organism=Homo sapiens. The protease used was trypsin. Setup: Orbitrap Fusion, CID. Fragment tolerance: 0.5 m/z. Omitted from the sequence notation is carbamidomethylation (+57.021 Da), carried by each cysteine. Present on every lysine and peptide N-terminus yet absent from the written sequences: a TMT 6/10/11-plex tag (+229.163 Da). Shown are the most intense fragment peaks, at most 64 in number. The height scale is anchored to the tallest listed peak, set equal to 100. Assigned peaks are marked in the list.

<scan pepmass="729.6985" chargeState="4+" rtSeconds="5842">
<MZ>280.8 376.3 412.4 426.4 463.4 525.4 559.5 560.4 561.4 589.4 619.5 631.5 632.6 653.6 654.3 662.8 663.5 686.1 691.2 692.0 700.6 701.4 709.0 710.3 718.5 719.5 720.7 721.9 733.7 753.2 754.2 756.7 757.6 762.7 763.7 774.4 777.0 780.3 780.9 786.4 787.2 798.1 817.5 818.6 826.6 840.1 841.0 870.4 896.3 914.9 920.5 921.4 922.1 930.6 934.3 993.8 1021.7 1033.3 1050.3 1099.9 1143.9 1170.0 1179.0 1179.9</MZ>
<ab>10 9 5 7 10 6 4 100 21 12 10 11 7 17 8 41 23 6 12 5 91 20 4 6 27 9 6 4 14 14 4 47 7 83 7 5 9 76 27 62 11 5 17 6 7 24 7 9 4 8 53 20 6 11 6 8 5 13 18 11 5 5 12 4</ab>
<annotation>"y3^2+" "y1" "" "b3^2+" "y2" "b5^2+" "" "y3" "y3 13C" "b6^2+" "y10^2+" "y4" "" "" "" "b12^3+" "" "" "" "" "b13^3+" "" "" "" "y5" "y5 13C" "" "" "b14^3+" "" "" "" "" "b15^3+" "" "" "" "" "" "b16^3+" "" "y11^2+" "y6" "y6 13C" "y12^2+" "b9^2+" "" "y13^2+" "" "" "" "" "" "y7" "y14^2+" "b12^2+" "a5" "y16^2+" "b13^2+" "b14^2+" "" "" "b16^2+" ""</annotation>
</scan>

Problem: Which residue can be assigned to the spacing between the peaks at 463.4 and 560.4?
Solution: A gap of 97.0 fits proline (P), residue mass 97.1.

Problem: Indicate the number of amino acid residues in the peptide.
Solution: 19 residues in total.

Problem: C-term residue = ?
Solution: Lysine, written K.

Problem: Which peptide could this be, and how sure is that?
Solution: TKYPTQSGKPPLLVSAPSK - 99%

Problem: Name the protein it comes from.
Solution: ATP-dependent RNA helicase DDX24 (DDX24, Q9GZR7), residues 807 to 825.

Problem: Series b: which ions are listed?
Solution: b3, b5, b6, b9, b12, b13, b14, b15 and b16.

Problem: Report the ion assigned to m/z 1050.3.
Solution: That peak, m/z 1050.3, is b13^2+: the first 13 residues (TKYPTQSGKPPLL), charge 2+.

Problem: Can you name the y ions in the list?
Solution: y1, y2, y3, y4, y5, y6, y7, y10, y11, y12, y13, y14 and y16.